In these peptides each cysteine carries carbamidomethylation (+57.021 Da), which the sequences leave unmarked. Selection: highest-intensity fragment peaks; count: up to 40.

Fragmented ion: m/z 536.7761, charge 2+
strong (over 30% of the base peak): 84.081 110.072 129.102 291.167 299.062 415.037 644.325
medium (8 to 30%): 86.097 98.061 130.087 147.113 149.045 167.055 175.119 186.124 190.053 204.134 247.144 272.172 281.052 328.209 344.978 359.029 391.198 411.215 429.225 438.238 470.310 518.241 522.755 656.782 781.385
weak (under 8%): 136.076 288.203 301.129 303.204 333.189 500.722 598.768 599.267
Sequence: KYHPDEVGK (prob. 99%)
Chemical formula: C48H73N13O15
Monoisotopic mass: 1071.5349 Da
Precursor error: +2.6 ppm
Matched intensity: 44%
Cleavages seen: 5 of 8
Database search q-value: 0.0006
From protein: Serrate RNA effector molecule homolog (SRRT, Q9BXP5)
Observed mass: 1071.538 Da
Cleavage: one end was not made by the enzyme
Residues the ladder does not order: K1-Y2, P4-E6
Peak assignments: 129.102 [y(1)-H2O], 84.081 [immonium K-NH3], 644.325 [y(6)], 110.072 [immonium H], 204.134 [y(2)], 147.113 [y(1)], 429.225 [b(3)], 391.198 [y(7)^2+], 781.385 [y(7)], 130.087 [y(1)-NH3], 411.215 [b(3)-H2O], 186.124 [y(2)-H2O], 303.204 [y(3)], 136.076 [immonium Y]

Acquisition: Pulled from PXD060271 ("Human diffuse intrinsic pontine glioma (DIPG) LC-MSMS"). Species: Homo sapiens. Proteins were digested with trypsin. Run on Q Exactive HF, fragmented with HCD.